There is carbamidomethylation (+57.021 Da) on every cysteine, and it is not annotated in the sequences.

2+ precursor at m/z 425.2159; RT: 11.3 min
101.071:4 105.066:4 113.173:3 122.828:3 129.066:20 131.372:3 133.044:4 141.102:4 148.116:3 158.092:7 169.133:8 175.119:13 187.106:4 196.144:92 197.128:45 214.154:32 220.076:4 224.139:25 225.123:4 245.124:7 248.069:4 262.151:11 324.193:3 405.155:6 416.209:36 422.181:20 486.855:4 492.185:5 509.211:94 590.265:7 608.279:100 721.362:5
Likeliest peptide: QIVSCSR
Match confidence: very strong, 99%
Mods: only the fixed ones
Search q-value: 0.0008
From protein: Small ribosomal subunit protein RACK1 (DASC09_035280, A0AAV5QN41)
Stretches of unproven order: none
Ion assignments: 101.071 = a1, 133.044 = imm. C(cam), 158.092 = y1-NH3, 175.119 = y1, 187.106 = int. VS, 214.154 = a2, 220.076 = int. SC-CO, 224.139 = b2-H2O, 225.123 = b2-NH3, 245.124 = y2-NH3, 248.069 = int. SC, 262.151 = y2, 324.193 = b3-NH3, 405.155 = y3-NH3, 416.209 = precursor-H2O(2+), 422.181 = y3, 492.185 = y4-NH3, 509.211 = y4, 590.265 = y5-H2O, 608.279 = y5, 721.362 = y6

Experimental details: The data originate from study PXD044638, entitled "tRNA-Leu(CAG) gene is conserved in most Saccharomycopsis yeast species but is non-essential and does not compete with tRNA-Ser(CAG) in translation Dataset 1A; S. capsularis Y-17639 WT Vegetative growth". The sample was obtained from Saccharomycopsis capsularis. Sample conditions: strain: NRRL Y-17639; genotype: wild type; material: cells; medium: YPD agar; time: vegetative growth, 3 days. enzyme=trypsin. Acquired on Q Exactive with HCD.